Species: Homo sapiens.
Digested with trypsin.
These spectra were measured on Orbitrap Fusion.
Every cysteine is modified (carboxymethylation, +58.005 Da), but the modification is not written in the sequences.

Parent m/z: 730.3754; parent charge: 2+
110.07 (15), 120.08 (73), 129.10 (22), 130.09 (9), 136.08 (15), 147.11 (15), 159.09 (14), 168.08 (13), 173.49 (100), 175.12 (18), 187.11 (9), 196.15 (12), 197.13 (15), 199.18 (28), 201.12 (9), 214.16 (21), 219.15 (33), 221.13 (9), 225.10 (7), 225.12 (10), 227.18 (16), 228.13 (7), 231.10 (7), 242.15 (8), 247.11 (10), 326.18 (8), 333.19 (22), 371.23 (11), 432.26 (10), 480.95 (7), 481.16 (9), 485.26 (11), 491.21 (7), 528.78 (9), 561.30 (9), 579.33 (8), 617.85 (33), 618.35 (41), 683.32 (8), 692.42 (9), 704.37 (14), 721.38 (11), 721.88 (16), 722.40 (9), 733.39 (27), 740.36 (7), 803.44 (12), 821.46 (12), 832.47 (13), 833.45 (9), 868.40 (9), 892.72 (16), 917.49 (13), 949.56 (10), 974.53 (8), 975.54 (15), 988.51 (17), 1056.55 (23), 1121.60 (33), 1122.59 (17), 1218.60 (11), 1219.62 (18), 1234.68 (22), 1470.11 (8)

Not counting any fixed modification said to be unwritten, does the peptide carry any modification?
Nope.

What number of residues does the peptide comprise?
Peptide length = 12 residues.

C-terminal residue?
Lysine, K.

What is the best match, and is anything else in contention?
QLTEANVEEIWK
Estimated confidence: 0.99

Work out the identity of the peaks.
129.10	y1-H2O
130.09	y1-NH3
147.11	y1
159.09	Imm-W
214.16	a2
225.12	b2-NH3
242.15	b2
326.18	b3-NH3
333.19	y2
704.37	y5
721.38	prec-H2O++
721.88	prec-NH3++
803.44	y6
868.40	b8-NH3
917.49	y7
988.51	y8
1218.60	y10
Probable second peptide in the scan: LIIGDKEIFGISR, 2+, precursor 730.93. Ions: y1 175.12, b2 227.18, y5 579.33, y6 692.42, y7 821.46, y8 949.56, y10 1121.60, y11 1234.68